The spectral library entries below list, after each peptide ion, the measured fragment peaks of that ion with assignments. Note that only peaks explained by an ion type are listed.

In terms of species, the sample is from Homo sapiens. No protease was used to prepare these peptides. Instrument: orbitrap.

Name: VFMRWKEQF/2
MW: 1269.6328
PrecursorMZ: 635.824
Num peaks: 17
120.081 999 Imm-F
166.086 227 y1
219.149 319 a2
247.144 150 b2
276.135 188 y2-H2O
277.119 171 y2-NH3
534.286 191 b4
602.323 101 int. MRWK
848.460 319 b6
949.508 225 a7
959.491 240 b7-H2O
977.503 340 b7
1006.494 80 y7-H2O
1007.480 161 y7-NH3
1024.502 337 y7
1154.545 147 y8-NH3
1171.571 304 y8
Reliability: 0.99